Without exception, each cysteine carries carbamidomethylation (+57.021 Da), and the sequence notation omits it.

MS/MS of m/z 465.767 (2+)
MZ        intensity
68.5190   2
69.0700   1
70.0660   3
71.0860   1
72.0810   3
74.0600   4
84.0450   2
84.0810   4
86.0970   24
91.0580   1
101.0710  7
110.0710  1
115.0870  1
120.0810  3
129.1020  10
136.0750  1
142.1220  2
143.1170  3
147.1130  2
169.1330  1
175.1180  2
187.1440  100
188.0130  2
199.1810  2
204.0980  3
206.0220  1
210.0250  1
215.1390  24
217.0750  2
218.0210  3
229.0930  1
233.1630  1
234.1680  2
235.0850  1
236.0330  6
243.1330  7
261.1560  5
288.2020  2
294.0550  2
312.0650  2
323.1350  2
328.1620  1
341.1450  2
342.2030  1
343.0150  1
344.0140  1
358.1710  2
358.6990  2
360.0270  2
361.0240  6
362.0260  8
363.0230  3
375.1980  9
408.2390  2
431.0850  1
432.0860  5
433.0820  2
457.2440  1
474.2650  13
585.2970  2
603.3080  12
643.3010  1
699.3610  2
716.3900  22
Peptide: TIIEVNNK
Conf.: high
Chemical formula: C40H71N11O14
Monoisotopic mass: 929.5182 Da
Bonds covered: 6 of 7
Precursor neutral mass: 929.519 Da
Interpreted peaks:
147.1130,y1
261.1560,y2
375.1980,y3
474.2650,y4
603.3080,y5
716.3900,y6
358.6990,y6 2+
215.1390,b2
129.1020,y1-H2O
358.1710,y3-NH3
585.2970,y5-H2O
699.3610,y6-NH3
74.0600,a1
187.1440,a2
229.0930,int NN
243.1330,int IE
328.1620,int VNN
342.2030,int IEV
72.0810,immonium V
84.0450,immonium E-H2O
84.0810,immonium K-NH3
86.0970,immonium L/I

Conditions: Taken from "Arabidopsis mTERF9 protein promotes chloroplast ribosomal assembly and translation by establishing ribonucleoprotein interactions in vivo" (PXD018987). The sample derives from Arabidopsis thaliana. The study defines the in vivo protein interactome of the chloroplast mTERF9 protein in Arabidopsis by co-immunoprecipitation followed by mass spectrometry. Immunoprecipitates from the mTERF9 bait line are compared with wild-type controls, each in triplicate and each done in two conditions, coded as with and without (probably RNase treatment). Digested with trypsin. Spectra from Q Exactive.